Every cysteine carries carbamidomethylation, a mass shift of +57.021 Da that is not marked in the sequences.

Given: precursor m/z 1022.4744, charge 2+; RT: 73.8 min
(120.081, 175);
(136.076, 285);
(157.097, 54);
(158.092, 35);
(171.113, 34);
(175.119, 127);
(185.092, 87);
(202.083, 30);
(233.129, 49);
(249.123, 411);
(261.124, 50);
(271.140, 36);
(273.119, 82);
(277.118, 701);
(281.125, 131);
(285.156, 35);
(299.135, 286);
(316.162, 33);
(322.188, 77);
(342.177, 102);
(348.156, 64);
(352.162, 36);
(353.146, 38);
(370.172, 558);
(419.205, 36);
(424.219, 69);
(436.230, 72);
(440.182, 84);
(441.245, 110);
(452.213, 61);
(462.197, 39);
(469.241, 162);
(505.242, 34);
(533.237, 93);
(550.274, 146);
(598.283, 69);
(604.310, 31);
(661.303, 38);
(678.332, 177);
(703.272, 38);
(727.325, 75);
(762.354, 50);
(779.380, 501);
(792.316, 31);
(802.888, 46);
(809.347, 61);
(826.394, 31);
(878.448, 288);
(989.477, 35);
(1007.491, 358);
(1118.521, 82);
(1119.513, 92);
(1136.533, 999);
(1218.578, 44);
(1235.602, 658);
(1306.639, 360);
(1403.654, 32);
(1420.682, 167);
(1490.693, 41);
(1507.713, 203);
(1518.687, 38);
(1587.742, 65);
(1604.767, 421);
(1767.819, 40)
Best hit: FEYPSNAVEEVTQNNFR (near certain)
PTMs: none; Matched intensity: 91%; Bond coverage: 15 of 16; Source protein: Inter-alpha-trypsin inhibitor heavy chain H4 (ITIH4, Q14624); Neutral mass: 2042.934 Da
What each peak is:
* 175.119 = y1+
* 322.188 = y2+
* 436.230 = y3+
* 550.274 = y4+
* 678.332 = y5+
* 779.380 = y6+
* 878.448 = y7+
* 1007.491 = y8+
* 1136.533 = y9+
* 1235.602 = y10+
* 1306.639 = y11+
* 1420.682 = y12+
* 1507.713 = y13+
* 1604.767 = y14+
* 802.888 = y14++
* 1767.819 = y15+
* 277.118 = b2+
* 440.182 = b3+
* 809.347 = b7+
* 158.092 = y1-NH3+
* 419.205 = y3-NH3+
* 661.303 = y5-NH3+
* 762.354 = y6-NH3+
* 989.477 = y8-H2O+
* 1118.521 = y9-H2O+
* 1119.513 = y9-NH3+
* 1218.578 = y10-NH3+
* 1403.654 = y12-NH3+
* 1490.693 = y13-NH3+
* 1587.742 = y14-NH3+
* 792.316 = b7-NH3+
* 249.123 = a2+
* 157.097 = int PS-CO
* 171.113 = int AV
* 185.092 = int PS
* 202.083 = int SN
* 233.129 = int YP-CO
* 261.124 = int YP
* 273.119 = int SNA
* 281.125 = int PSN-H2O
* 285.156 = int NAV
* 299.135 = int PSN
* 348.156 = int YPS
* 370.172 = int PSNA
* 462.197 = int YPSN
* 469.241 = int PSNAV
* 598.283 = int PSNAVE
* 120.081 = F immonium
* 136.076 = Y immonium

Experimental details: Source species: Homo sapiens. Sample details: clinical group: histologically normal; time: adult; material: gallbladder; extract: basic reversed-phase peptide fractionation; method: basic reversed-phase fractionation, LTQ Orbitrap Elite; fraction: 10. Fragmentation used: HCD.